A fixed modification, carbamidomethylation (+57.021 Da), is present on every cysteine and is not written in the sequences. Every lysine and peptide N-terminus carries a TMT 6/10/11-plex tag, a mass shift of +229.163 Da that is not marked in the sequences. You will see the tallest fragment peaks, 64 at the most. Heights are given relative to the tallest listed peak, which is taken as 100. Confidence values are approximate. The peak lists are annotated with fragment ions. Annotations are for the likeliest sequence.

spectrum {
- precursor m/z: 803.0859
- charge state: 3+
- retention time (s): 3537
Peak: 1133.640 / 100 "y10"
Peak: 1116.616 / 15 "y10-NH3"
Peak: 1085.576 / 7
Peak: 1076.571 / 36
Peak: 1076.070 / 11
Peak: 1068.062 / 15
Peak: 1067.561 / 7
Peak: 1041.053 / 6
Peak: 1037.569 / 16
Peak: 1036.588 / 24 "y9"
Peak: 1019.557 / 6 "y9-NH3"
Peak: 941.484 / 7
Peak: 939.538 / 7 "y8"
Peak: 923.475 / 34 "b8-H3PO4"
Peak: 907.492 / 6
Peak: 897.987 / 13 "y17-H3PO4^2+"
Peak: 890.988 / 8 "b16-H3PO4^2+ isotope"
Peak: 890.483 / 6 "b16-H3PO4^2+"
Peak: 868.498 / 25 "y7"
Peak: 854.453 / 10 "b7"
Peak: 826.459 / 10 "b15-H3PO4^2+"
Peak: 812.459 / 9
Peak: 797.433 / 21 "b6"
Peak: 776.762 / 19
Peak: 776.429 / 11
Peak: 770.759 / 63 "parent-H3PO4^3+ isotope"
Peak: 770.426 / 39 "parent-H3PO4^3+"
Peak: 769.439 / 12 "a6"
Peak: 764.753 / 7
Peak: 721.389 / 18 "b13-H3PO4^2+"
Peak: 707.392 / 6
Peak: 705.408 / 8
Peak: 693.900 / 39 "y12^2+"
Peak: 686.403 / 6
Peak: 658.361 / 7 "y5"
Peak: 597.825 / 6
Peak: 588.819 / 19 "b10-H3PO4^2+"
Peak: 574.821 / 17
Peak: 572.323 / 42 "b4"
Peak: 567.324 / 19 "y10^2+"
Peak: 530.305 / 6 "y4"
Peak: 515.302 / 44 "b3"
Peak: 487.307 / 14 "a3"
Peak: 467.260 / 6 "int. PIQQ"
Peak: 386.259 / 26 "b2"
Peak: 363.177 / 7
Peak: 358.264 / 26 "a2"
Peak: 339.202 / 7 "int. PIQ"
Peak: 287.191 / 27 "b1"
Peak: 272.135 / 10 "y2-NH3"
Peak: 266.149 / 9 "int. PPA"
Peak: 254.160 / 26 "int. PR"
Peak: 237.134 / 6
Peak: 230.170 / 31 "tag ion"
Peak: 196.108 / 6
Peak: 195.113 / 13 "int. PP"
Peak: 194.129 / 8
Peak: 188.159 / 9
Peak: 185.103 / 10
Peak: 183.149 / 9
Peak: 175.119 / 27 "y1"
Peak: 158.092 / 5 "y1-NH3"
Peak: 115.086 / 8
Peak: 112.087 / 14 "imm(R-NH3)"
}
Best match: GVEGPQGS(ph)PRPPAPIQQLNR
Probability: 0.99
Competing matches: none found
Elemental formula: C98[13C]4H169N31[15N]O33P; Calculated monoisotopic mass: 2406.2372 Da; Explained intensity: 76%; Bonds covered: 14 of 19; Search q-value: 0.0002; Source protein: Zinc finger protein 462 (ZNF462, Q96JM2); Precursor neutral mass: 2406.236 Da; Order not shown by the fragments: P5-Q6, P9-R10, P14-I15, Q17-N19

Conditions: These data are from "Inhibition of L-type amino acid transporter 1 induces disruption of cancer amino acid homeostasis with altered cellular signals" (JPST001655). Sample origin: Homo sapiens. Conditions of this sample: material: biliary tract cancer cells; strain: KKU-213; time: 30 min; extract: Fe(III)-IMAC phosphopeptide enrichment. Digestion protease: trypsin. The peptides were measured on Q Exactive.